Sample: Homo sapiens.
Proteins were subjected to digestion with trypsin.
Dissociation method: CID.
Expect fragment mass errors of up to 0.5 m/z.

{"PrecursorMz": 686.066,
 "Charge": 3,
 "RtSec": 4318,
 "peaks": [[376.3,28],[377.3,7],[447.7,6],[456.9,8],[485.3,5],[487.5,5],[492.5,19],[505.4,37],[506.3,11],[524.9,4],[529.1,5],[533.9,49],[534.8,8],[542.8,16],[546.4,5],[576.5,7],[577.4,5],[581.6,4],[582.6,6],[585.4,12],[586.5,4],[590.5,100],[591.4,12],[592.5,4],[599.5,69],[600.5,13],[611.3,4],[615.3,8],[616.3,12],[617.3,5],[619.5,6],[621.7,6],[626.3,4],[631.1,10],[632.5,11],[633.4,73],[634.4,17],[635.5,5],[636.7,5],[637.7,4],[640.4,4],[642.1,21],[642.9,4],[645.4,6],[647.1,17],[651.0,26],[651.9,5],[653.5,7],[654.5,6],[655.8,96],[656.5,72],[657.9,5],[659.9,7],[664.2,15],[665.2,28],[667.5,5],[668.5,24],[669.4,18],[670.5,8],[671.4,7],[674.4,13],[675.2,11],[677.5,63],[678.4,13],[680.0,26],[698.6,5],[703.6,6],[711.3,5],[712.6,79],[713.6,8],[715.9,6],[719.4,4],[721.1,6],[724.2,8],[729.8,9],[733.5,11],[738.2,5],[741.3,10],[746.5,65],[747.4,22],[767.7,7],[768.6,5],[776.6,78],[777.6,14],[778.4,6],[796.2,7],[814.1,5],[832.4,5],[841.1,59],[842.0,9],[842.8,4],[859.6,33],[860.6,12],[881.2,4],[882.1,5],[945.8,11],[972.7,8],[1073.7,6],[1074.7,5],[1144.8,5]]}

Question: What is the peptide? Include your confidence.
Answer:
1. (tmt)-SSAAHTQATLLLQEK(tmt), probability 0.99

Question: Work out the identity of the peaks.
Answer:
- 376.3: y1
- 377.3: y1 iso1
- 492.5: b8^2
- 505.4: y2
- 506.3: y2 iso1
- 533.9: b9-H2O^2
- 542.8: b9^2
- 546.4: b4
- 590.5: b10-H2O^2
- 599.5: b10^2
- 633.4: y3
- 634.4: y3 iso1
- 647.1: b11-H2O^2
- 655.8: b11^2
- 712.6: b12^2
- 746.5: y4
- 747.4: y4 iso1
- 776.6: b13^2
- 841.1: b14^2
- 859.6: y5
- 860.6: y5 iso1
- 972.7: y6
- 1073.7: y7
- 1074.7: y7 iso1
- 1144.8: y8

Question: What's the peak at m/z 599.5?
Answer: The peak at m/z 599.5 belongs to b10^2, i.e. the first 10 residues (SSAAHTQATL), charge 2+.

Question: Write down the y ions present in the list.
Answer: y1, y2, y3, y4, y5, y6, y7 and y8.

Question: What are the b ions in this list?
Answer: b4, b8, b9, b10, b11, b12, b13 and b14.